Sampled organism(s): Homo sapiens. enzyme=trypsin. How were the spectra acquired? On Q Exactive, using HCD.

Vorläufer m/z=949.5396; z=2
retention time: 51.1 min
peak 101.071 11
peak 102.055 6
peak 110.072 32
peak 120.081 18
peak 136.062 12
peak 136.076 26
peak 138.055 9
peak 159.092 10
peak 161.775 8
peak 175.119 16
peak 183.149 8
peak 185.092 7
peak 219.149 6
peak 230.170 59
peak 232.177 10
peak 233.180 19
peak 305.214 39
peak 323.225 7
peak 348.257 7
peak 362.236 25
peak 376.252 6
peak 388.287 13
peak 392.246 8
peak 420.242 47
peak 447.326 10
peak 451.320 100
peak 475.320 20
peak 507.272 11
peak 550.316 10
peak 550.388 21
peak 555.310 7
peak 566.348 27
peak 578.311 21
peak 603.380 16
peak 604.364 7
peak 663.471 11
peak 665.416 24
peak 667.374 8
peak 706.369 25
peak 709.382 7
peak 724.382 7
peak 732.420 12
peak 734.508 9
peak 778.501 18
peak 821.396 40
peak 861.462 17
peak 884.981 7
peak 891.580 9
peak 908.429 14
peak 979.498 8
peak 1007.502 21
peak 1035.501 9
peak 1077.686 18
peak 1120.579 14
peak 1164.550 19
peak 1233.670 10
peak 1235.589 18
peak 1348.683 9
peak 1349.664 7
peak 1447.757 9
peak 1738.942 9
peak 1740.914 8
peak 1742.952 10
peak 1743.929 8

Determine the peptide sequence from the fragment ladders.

The precursor sits at m/z 949.5396 with charge 2+, so the neutral mass is 1897.065 Da.

Series: y; read from: C-terminus; start: water plus a proton (19.018):
y1 451.320: +432.302 = K(+304.21)
y2 566.348: +115.028 = D
y3 665.416: +99.068 = V
y4 778.501: +113.085 = L/I
y5 891.580: +113.079 = L/I
y7 1077.686: +186.106 = possibly S + V
From the final y ion to the whole peptide (MH+): 820.39 = a gap, not read here

b series, read from the N-terminus, beginning at a proton (1.007):
b1 420.242: +419.235 = D with the terminal +304.21
b2 507.272: +87.030 = S
b3 578.311: +71.039 = A
b4 706.369: +128.058 = Q
b5 821.396: +115.027 = tentatively D
b6 908.429: +87.033 = S
b7 1007.502: +99.073 = V
b8 1120.579: +113.077 = L/I
b9 1233.670: +113.091 = L/I
b11 1447.757: +214.087 = possibly D + V
From: last b ion; to: whole peptide (MH+ - H2O); difference: 432.30 = K(+304.21)

The steps fix [+304.2071]-DSAQ[115.027]SVLLVDK[+304.2071], where a mass stands for residues that they leave open. Each L may be isoleucine.

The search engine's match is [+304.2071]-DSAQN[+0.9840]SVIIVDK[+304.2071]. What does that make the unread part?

Gap 115.027 -> N[+0.9840] (115.027)
Its calculated mass is 1897.065 Da, and the precursor gives 1897.065.

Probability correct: 0.99
Annotated peaks:
451.320,y1
420.242,b1
821.396,b5
305.214,intact tag
566.348,y2
706.369,b4
665.416,y3
1007.502,b7
578.311,b3
1077.686,y7
778.501,y4
908.429,b6
1120.579,b8
507.272,b2
101.071,imm. Q
1233.670,b9
550.316,a3
1447.757,b11
891.580,y5
392.246,a1
979.498,a7